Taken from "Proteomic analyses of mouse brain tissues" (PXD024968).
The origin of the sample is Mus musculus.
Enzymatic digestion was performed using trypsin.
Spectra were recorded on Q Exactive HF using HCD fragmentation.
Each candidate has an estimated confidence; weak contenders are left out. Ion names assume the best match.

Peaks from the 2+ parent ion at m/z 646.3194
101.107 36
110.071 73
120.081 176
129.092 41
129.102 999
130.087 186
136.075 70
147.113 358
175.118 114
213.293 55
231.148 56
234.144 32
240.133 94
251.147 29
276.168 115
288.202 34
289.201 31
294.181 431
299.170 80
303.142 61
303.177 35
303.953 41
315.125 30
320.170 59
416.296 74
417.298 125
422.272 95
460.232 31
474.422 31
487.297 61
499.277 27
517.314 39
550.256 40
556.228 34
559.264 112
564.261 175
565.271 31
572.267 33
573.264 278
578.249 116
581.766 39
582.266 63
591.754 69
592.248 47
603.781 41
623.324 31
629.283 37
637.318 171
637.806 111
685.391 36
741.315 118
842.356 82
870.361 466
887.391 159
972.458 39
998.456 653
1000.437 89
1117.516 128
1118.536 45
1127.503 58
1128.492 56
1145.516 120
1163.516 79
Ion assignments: y1 +K (147.11); y2 +F (294.18); y3 +K (422.27); y4++ +E (276.17); y7 +EEY (972.46); b2 +YR (320.17); b4 +EE (578.25); b5 +Y (741.32); b6 +E (870.36); b7 +K (998.46); b8 +F (1145.52); b8++ (573.26); y1-H2O (129.10); y1-NH3 (130.09); b2-NH3 (303.14); b8-H2O (1127.50); b8-NH3 (1128.49); b8-H2O++ (564.26); a4 (550.26); prec-H2O++ (637.32); prec-NH3++ (637.81); imm K (101.11); imm F (120.08); imm Y (136.08)
Leading candidate: YREEYEKFK 0.99
Modified residues: none | Calculated monoisotopic mass: 1290.6245 Da | Mass error: -0.2 ppm | Matched intensity: 69% | Bonds covered: 6 of 8 | Protein: Nebulin (Neb, A0A571BF58) | Position in protein: 5464-5472 | Species: Mus musculus | Neutral mass: 1290.624 Da